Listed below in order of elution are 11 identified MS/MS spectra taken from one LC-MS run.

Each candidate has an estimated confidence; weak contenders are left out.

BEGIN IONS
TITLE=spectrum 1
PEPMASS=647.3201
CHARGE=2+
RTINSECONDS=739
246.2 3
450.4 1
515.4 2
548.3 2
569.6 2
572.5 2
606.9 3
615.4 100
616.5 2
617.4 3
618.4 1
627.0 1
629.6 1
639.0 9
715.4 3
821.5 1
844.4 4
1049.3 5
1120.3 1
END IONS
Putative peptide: (tmt)-NELEEM(ox)QR [90%]
Mods: a TMT 6/10/11-plex tag on the N-terminus and oxidation on M6
Elemental formula: C49[13C]4H89N14[15N]O20S
Precursor mass error: +1.8 ppm
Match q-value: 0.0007
Protein's organism: Homo sapiens
Neutral mass: 1292.626 Da
Peak labels:
mz,ion
569.6,b3-NH3
715.4,b4
844.4,b5

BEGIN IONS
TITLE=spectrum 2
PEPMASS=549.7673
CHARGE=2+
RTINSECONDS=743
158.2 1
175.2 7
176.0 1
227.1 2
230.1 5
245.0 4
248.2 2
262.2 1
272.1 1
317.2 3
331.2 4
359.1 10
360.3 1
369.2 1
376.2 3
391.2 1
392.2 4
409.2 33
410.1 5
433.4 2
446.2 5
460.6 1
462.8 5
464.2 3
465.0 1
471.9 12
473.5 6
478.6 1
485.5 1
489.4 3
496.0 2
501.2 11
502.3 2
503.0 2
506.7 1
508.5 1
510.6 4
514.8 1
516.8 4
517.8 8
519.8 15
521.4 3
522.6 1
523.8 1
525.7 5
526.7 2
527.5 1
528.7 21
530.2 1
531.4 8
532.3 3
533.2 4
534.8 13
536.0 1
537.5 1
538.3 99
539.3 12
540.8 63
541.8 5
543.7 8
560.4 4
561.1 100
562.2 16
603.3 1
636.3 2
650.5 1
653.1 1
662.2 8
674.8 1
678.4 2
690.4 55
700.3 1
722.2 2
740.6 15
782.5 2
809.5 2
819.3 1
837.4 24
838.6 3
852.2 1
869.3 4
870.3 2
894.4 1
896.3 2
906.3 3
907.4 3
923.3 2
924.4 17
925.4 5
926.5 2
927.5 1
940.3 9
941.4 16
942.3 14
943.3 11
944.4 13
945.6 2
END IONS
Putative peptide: (tmt)-ESDEFSR [99%]
Mods: a TMT 6/10/11-plex tag on the N-terminus
Elemental formula: C43[13C]4H72N11[15N]O18
Precursor mass error: +0.8 ppm
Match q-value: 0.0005
Protein's organism: Mus musculus
Neutral mass: 1097.520 Da
Peak labels:
mz,ion
175.2,y1
331.2,a1
359.1,b1
360.3,b1 isotope
392.2,y3-NH3
409.2,y3
410.1,y3 isotope
446.2,b2
533.2,a3
538.3,y4
539.3,y4 isotope
540.8,precursor-H2O++
561.1,b3
562.2,b3 isotope
636.3,y5-NH3
662.2,a4
690.4,b4
740.6,y6
837.4,b5
906.3,b6-H2O
924.4,b6
925.4,b6 isotope

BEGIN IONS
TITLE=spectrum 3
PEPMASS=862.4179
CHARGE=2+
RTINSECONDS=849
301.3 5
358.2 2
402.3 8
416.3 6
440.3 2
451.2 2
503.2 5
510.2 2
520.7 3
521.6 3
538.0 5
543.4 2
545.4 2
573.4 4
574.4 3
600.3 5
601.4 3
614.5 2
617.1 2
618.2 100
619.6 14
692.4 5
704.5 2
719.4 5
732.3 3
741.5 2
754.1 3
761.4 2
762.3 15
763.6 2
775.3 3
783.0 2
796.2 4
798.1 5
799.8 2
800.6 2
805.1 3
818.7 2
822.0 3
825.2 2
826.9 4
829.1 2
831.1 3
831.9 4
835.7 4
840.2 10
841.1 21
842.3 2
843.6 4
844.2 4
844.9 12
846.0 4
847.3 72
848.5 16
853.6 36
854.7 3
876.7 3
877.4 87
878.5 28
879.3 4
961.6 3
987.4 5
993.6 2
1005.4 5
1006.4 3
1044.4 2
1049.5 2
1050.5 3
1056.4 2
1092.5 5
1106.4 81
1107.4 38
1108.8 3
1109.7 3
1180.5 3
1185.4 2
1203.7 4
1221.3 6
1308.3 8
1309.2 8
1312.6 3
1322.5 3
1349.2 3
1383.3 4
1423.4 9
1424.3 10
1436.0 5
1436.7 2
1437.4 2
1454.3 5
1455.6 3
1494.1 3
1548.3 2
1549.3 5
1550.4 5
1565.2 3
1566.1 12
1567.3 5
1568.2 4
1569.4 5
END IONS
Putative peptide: (tmt)-ATTDGGDGTSSEQIR [99%]
Mods: a TMT 6/10/11-plex tag on the N-terminus
Elemental formula: C65[13C]4H115N20[15N]O30
Precursor mass error: -0.6 ppm
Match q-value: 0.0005
Neutral mass: 1722.821 Da
Peak labels:
mz,ion
402.3,b2
416.3,y3
503.2,b3
600.3,b4-H2O
618.2,b4
719.4,y6
732.3,b6
847.3,b7
848.5,b7 isotope
853.6,precursor-H2O++
877.4,y8
878.5,y8 isotope
987.4,b9-H2O
1005.4,b9
1006.4,b9 isotope
1049.5,y10
1092.5,b10
1106.4,y11
1107.4,y11 isotope
1221.3,y12
1308.3,b12
1309.2,b12 isotope
1322.5,y13
1423.4,y14
1436.7,b13

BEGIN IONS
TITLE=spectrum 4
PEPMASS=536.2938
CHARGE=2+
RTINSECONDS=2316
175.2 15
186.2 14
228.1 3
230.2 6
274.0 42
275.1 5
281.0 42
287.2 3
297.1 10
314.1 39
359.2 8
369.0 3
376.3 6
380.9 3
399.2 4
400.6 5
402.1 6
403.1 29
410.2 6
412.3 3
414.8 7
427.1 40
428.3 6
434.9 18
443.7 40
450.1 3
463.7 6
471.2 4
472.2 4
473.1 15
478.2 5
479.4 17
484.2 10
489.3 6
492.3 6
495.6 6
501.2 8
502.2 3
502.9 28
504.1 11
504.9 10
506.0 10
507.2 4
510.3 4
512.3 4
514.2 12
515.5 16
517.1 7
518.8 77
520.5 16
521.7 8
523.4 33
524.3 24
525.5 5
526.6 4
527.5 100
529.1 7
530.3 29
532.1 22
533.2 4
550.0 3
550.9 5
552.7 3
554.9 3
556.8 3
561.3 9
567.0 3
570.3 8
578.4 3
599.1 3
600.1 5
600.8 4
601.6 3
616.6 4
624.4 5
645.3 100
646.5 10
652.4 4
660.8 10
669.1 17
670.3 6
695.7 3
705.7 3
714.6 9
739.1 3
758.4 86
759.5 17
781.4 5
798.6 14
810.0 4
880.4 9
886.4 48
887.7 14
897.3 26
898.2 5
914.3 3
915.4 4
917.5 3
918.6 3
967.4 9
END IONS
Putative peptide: (ac)-DRLIEVER [90%]; alternatively (ac)-DRLIEEVR [5%]
Mods: acetylation on the N-terminus
Elemental formula: C45H78N14O16
Precursor mass error: +1.0 ppm
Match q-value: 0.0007
Neutral mass: 1070.573 Da
Peak labels (top candidate):
mz,ion
175.2,y1
297.1,b2-NH3
314.1,b2
399.2,a3
403.1,y3
410.2,b3-NH3
427.1,b3
428.3,b3 isotope
527.5,precursor-H2O++
532.1,y4
533.2,y4 isotope
645.3,y5
669.1,b5
758.4,y6
759.5,y6 isotope
880.4,b7-NH3
897.3,b7
898.2,b7 isotope
914.3,y7

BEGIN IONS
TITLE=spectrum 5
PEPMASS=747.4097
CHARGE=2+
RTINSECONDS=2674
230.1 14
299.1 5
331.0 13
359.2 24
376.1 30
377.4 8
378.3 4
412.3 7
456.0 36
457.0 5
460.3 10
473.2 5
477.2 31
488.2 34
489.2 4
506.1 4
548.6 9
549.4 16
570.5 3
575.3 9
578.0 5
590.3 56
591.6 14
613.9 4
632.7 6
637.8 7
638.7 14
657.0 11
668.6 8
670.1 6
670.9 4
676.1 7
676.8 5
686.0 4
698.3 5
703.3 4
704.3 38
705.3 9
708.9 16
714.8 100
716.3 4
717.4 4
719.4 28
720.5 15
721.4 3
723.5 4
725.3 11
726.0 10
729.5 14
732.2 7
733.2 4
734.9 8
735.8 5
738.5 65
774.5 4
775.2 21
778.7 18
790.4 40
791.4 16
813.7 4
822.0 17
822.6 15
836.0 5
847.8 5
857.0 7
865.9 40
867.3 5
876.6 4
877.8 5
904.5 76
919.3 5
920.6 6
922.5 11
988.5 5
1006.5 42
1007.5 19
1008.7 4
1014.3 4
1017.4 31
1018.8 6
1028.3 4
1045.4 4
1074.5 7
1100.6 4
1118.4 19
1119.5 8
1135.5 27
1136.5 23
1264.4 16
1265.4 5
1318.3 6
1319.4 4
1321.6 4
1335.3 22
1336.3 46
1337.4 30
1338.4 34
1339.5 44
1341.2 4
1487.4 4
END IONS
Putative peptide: (tmt)-EESEAELTK(tmt) [99%]
Mods: a TMT 6/10/11-plex tag on the N-terminus and a TMT 6/10/11-plex tag on K9
Elemental formula: C58[13C]8H110N12[15N]2O24
Precursor mass error: +1.5 ppm
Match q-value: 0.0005
Protein's organism: Mus musculus
Neutral mass: 1492.805 Da
Peak labels:
mz,ion
331.0,a1
359.2,b1
376.1,y1
477.2,y2
488.2,b2
489.2,b2 isotope
575.3,b3
590.3,y3
704.3,b4
705.3,b4 isotope
719.4,y4
720.5,y4 isotope
738.5,precursor-H2O++
775.2,b5
790.4,y5
791.4,y5 isotope
904.5,b6
988.5,y7-H2O
1006.5,y7
1007.5,y7 isotope
1017.4,b7
1100.6,b8-H2O
1118.4,b8
1119.5,b8 isotope
1135.5,y8
1136.5,y8 isotope

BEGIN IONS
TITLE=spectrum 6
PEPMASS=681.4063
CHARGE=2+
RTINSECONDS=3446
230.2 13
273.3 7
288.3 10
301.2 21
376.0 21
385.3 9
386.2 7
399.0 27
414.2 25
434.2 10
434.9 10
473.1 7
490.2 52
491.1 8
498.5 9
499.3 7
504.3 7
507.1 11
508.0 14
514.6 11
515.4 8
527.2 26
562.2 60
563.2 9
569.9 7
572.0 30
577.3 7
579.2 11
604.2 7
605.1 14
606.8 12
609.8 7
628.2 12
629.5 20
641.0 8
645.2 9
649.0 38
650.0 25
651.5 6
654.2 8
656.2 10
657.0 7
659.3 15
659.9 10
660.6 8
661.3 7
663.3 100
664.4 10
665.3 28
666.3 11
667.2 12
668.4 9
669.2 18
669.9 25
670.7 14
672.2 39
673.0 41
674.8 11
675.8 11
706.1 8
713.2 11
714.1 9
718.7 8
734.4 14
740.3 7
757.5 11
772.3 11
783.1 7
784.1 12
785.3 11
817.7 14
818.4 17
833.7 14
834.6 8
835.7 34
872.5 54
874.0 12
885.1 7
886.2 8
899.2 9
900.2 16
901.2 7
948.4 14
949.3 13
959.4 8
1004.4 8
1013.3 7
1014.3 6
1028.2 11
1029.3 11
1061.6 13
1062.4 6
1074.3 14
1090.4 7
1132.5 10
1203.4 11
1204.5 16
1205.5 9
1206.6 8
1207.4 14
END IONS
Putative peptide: (tmt)-AIITEDNK(tmt) [99%]
Mods: a TMT 6/10/11-plex tag on the N-terminus and a TMT 6/10/11-plex tag on K8
Elemental formula: C54[13C]8H106N12[15N]2O19
Precursor mass error: +0.9 ppm
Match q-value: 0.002
Neutral mass: 1360.798 Da
Peak labels:
mz,ion
273.3,a1
301.2,b1
414.2,b2
473.1,y2-NH3
490.2,y2
491.1,y2 isotope
527.2,b3
605.1,y3
628.2,b4
672.2,precursor-H2O++
734.4,y4
757.5,b5
835.7,y5
872.5,b6
948.4,y6
1061.6,y7
1062.4,y7 isotope

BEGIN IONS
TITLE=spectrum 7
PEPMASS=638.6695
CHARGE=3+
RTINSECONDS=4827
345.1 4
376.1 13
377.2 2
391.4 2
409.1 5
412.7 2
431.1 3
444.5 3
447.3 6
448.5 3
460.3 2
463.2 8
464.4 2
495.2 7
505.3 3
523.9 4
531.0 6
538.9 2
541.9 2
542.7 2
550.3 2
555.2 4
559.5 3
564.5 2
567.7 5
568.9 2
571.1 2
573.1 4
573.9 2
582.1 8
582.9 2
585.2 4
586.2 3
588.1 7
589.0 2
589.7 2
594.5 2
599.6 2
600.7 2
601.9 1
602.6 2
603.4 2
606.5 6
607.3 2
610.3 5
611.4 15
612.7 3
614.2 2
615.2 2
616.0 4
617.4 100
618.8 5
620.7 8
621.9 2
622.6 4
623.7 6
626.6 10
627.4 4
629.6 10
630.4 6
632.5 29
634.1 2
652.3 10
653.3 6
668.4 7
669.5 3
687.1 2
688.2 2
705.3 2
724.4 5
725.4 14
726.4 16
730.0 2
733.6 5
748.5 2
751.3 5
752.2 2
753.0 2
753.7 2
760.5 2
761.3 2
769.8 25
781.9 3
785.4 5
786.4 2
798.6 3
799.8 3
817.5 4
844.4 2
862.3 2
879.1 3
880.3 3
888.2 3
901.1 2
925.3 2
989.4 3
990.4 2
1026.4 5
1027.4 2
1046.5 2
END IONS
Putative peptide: (tmt)-DPLLLSGTHVM(ox)EGSGR [99%]
Mods: a TMT 6/10/11-plex tag on the N-terminus and oxidation on M11
Elemental formula: C78[13C]4H137N22[15N]O27S
Precursor mass error: -0.7 ppm
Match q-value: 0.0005
Neutral mass: 1912.987 Da
Peak labels:
mz,ion
345.1,b1
376.1,y4
377.2,y4 isotope
463.2,b7++
555.2,b3
652.3,y6
668.4,b4
669.5,b4 isotope
751.3,y7
752.2,y7 isotope
769.8,b12++
989.4,y9
990.4,y9 isotope

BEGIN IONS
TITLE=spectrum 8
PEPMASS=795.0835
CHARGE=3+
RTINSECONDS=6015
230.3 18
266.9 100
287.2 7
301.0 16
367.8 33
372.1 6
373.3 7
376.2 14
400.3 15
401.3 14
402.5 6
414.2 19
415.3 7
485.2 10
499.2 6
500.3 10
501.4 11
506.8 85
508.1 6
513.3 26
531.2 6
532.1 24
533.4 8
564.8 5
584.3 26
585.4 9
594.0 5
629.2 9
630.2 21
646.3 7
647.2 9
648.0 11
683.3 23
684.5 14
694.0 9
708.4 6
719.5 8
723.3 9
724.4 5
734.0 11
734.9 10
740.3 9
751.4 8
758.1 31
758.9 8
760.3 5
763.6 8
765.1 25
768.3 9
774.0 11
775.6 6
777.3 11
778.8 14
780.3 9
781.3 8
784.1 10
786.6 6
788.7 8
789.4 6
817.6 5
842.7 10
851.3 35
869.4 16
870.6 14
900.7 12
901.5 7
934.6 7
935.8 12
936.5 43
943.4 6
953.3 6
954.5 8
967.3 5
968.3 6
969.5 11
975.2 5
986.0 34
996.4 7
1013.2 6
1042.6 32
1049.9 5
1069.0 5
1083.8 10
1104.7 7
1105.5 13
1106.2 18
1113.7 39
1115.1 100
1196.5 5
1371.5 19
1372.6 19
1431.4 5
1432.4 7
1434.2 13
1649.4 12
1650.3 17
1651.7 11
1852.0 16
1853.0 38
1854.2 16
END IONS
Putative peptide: (tmt)-ALVAVGEVC(cam)QDYDSDK(tmt)R [99%]
Mods: a TMT 6/10/11-plex tag on the N-terminus, carbamidomethylation on C9 and a TMT 6/10/11-plex tag on K16
Elemental formula: C96[13C]8H169N25[15N]2O34S
Precursor mass error: +1.3 ppm
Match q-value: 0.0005
Protein's organism: Mus musculus
Neutral mass: 2382.229 Da
Peak labels:
mz,ion
266.9,y2++
301.0,b1
367.8,y4++
414.2,b2
415.3,b2 isotope
485.2,a3 or b8++
506.8,y6++
513.3,b3
532.1,y2
584.3,b4
585.4,b4 isotope
629.2,y3-H2O or b10++
630.2,y3-NH3
647.2,y3
683.3,b5
708.4,y9++
740.3,b6
758.1,y10++
768.3,b12++
851.3,y12++ or b7-H2O
869.4,b7
900.7,y13++
935.8,y14++
968.3,b8
1105.5,b16++
1371.5,b11
1372.6,b11 isotope

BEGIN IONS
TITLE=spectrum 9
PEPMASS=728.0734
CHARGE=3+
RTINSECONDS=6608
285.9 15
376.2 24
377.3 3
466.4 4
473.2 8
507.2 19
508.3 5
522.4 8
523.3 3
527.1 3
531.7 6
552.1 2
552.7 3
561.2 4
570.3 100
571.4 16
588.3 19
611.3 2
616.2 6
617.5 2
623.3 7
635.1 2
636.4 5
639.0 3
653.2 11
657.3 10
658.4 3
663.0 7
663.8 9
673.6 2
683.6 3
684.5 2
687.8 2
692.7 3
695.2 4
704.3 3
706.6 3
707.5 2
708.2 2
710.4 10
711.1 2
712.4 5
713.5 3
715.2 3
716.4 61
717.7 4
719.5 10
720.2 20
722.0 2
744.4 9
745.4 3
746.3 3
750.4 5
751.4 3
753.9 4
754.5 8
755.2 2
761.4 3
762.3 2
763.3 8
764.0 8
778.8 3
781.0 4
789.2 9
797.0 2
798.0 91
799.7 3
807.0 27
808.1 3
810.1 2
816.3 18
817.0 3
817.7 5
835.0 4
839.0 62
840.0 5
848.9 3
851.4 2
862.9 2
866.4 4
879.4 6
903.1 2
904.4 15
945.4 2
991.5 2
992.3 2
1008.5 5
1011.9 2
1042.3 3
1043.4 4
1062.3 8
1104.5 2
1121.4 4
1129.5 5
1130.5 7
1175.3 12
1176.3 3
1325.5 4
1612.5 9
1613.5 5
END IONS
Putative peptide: (tmt)-SPSDLSPESPVLSSPPK(tmt) [99%]
Mods: a TMT 6/10/11-plex tag on the N-terminus and a TMT 6/10/11-plex tag on K17
Elemental formula: C91[13C]8H162N20[15N]2O32
Precursor mass error: +2.2 ppm
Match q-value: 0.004
Neutral mass: 2181.198 Da
Peak labels:
mz,ion
285.9,y3++
376.2,y1
377.3,y1 isotope
570.3,y3
571.4,y3 isotope
588.3,a4
616.2,b4
657.3,y4
658.4,y4 isotope
663.8,b11++
720.2,b12++
744.4,y5
745.4,y5 isotope
754.5,b13-H2O++
763.3,b13++
798.0,b14-H2O++
807.0,b14++
816.3,b6
904.4,b16++
1129.5,b9
1325.5,b11

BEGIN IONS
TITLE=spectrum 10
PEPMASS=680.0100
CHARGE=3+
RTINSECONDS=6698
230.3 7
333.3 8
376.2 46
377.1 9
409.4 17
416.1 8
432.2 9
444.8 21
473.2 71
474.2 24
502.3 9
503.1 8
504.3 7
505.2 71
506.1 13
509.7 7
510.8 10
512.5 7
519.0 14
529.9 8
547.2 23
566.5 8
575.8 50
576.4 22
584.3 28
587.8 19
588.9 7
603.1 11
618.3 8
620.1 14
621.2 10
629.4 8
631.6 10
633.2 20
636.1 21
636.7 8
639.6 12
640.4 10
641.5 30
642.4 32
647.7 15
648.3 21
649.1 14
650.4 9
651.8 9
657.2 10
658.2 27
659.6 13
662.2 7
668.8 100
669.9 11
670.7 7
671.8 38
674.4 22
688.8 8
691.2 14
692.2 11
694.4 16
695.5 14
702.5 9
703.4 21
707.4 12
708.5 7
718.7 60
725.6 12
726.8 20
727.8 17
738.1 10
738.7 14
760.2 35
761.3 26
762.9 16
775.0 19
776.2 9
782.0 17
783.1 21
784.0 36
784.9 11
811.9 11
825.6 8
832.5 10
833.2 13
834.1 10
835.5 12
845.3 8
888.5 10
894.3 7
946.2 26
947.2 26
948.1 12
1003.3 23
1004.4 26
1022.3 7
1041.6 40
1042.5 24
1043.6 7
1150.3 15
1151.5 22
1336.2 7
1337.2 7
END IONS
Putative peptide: (tmt)-QWC(cam)EIGFQGDDPK(tmt) [99%]
Mods: a TMT 6/10/11-plex tag on the N-terminus, carbamidomethylation on C3 and a TMT 6/10/11-plex tag on K13
Elemental formula: C85[13C]8H138N20[15N]2O27S
Precursor mass error: +2.5 ppm
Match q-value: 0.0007
Neutral mass: 2037.008 Da
Peak labels:
mz,ion
376.2,y1
377.1,y1 isotope
444.8,y6++
473.2,y2
474.2,y2 isotope
502.3,b6++
547.2,y8++
575.8,b7++
668.8,b9++
725.6,b10++
760.2,y5
833.2,b4
946.2,b5
1003.3,b6

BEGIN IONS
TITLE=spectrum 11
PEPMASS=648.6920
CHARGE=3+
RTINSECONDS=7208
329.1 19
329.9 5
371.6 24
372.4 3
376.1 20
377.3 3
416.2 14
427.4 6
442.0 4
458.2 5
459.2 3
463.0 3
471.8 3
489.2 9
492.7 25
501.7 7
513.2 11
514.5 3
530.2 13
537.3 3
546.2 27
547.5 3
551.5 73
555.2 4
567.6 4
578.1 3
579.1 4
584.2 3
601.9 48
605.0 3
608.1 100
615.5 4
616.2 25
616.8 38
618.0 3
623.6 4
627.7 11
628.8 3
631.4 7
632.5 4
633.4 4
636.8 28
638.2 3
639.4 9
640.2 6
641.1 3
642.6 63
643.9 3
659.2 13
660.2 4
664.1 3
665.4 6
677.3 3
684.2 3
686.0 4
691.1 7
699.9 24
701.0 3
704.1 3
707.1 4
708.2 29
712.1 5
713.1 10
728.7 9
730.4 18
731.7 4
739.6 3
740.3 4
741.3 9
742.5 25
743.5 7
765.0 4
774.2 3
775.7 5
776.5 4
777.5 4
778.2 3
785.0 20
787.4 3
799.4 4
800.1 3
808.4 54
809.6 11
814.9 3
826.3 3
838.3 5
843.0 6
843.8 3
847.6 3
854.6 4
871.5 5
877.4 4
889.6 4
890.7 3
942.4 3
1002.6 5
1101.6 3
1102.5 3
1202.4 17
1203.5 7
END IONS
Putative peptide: (tmt)-GSAEITTLVLAENSPGR [99%]
Mods: a TMT 6/10/11-plex tag on the N-terminus
Elemental formula: C80[13C]4H143N22[15N]O29
Precursor mass error: +0.8 ppm
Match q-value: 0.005
Protein's organism: Mus musculus
Neutral mass: 1943.054 Da
Peak labels:
mz,ion
329.1,y3
416.2,y4
492.7,b8-H2O++
513.2,y5-NH3
530.2,y5
551.5,b9++
608.1,b10++
642.6,precursor-H2O+++
659.2,y6
660.2,y6 isotope
708.2,b12++
730.4,y7
741.3,y14-H2O++
808.4,b14++
942.4,y9
1002.6,b8
1101.6,b9
1102.5,b9 isotope

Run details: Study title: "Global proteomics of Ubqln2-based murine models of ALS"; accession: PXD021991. The study covers Homo sapiens and Mus musculus. The study asks how loss or mutation of the proteasome shuttle UBQLN2, linked to familial ALS/FTD, changes the proteome of mouse neural tissue. This dataset is one TMT10-plex of hippocampus from Ubqln2 knockout and wild-type littermate male mice. It was split into 12 high-pH reversed-phase fractions, each analysed by SPS-MS3. Proteolysis was carried out with trypsin. Fragment ions were generated by CID. MS2 resolution: low (0.5 m/z tolerance).